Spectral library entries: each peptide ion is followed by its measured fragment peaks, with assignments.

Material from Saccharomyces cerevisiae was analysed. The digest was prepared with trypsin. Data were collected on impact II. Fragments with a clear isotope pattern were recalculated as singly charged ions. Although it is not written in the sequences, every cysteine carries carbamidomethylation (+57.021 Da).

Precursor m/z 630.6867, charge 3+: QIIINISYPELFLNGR
peak_mz 213.10 | I 8
peak_mz 226.02 | I 16
peak_mz 229.15 | I 7
peak_mz 231.07 | I 10
peak_mz 237.17 | I 17
peak_mz 239.12 | I 6
peak_mz 240.15 | I 9
peak_mz 242.15 | I 10 | ann b2
peak_mz 268.13 | I 8
peak_mz 281.08 | I 10
peak_mz 289.14 | I 14
peak_mz 309.04 | I 8
peak_mz 311.14 | I 9
peak_mz 313.11 | I 8
peak_mz 314.18 | I 10
peak_mz 323.16 | I 11
peak_mz 325.19 | I 7
peak_mz 346.16 | I 11
peak_mz 346.73 | I 7
peak_mz 350.03 | I 7
peak_mz 355.23 | I 35 | ann b3
peak_mz 358.13 | I 7
peak_mz 368.13 | I 7
peak_mz 368.16 | I 10
peak_mz 377.20 | I 8
peak_mz 432.75 | I 11
peak_mz 433.20 | I 7
peak_mz 454.31 | I 8
peak_mz 455.15 | I 7
peak_mz 464.77 | I 10
peak_mz 515.28 | I 7
peak_mz 532.33 | I 12
peak_mz 538.21 | I 8
peak_mz 554.22 | I 7
peak_mz 561.79 | I 8
peak_mz 579.98 | I 10
peak_mz 581.26 | I 7
peak_mz 582.36 | I 15 | ann b5
peak_mz 590.32 | I 11
peak_mz 595.25 | I 10
peak_mz 606.33 | I 27 | ann y5
peak_mz 606.46 | I 11
peak_mz 614.22 | I 8
peak_mz 614.26 | I 13
peak_mz 625.36 | I 7
peak_mz 633.36 | I 7
peak_mz 633.97 | I 7
peak_mz 683.86 | I 7
peak_mz 686.33 | I 7
peak_mz 693.82 | I 7
peak_mz 696.45 | I 8
peak_mz 710.32 | I 10
peak_mz 719.42 | I 8 | ann y6
peak_mz 720.41 | I 15
peak_mz 739.75 | I 7
peak_mz 741.85 | I 7
peak_mz 745.33 | I 8
peak_mz 780.43 | I 12
peak_mz 848.45 | I 8 | ann y7
peak_mz 945.51 | I 100 | ann y8
peak_mz 947.52 | I 12
peak_mz 1040.60 | I 7
peak_mz 1108.59 | I 14 | ann y9
peak_mz 1153.43 | I 15
Confidence in the match: very high

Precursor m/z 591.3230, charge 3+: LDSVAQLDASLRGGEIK
peak_mz 203.11 | I 9
peak_mz 210.03 | I 21
peak_mz 218.94 | I 7
peak_mz 223.12 | I 7
peak_mz 229.12 | I 20 | ann b2
peak_mz 233.09 | I 7
peak_mz 234.03 | I 7
peak_mz 238.02 | I 6
peak_mz 249.16 | I 7
peak_mz 257.61 | I 10
peak_mz 261.12 | I 11
peak_mz 265.11 | I 9
peak_mz 270.14 | I 6
peak_mz 273.06 | I 7
peak_mz 276.02 | I 7
peak_mz 296.05 | I 7
peak_mz 298.08 | I 10
peak_mz 298.13 | I 20
peak_mz 316.15 | I 25 | ann b3
peak_mz 322.18 | I 9
peak_mz 324.16 | I 6
peak_mz 327.20 | I 10
peak_mz 332.08 | I 8
peak_mz 355.06 | I 8
peak_mz 364.08 | I 8
peak_mz 364.11 | I 6
peak_mz 365.07 | I 11
peak_mz 371.22 | I 8
peak_mz 372.15 | I 13
peak_mz 402.23 | I 10
peak_mz 426.20 | I 7
peak_mz 436.28 | I 7
peak_mz 440.25 | I 6
peak_mz 443.04 | I 6
peak_mz 458.25 | I 10
peak_mz 465.77 | I 9 | ann y9(2+)
peak_mz 530.30 | I 7
peak_mz 548.59 | I 6
peak_mz 621.31 | I 7
peak_mz 680.88 | I 11
peak_mz 684.86 | I 8
peak_mz 704.39 | I 11
peak_mz 757.38 | I 9
peak_mz 772.42 | I 21 | ann y15(2+)
peak_mz 811.45 | I 9
peak_mz 820.93 | I 7 | ann y16-H2O(2+)
peak_mz 943.47 | I 7
peak_mz 1101.55 | I 10
peak_mz 1158.65 | I 35 | ann y11
peak_mz 1160.67 | I 10
peak_mz 1166.70 | I 10
peak_mz 1183.47 | I 9
peak_mz 1211.62 | I 8
peak_mz 1269.68 | I 20 | ann b12
peak_mz 1286.71 | I 48 | ann y12
peak_mz 1354.61 | I 11
peak_mz 1357.74 | I 100 | ann y13
peak_mz 1370.82 | I 50
peak_mz 1457.82 | I 8
peak_mz 1534.88 | I 21
peak_mz 1658.87 | I 40 | ann y16
peak_mz 1739.89 | I 6
peak_mz 1753.93 | I 11
peak_mz 1768.93 | I 19
Confidence in the match: very high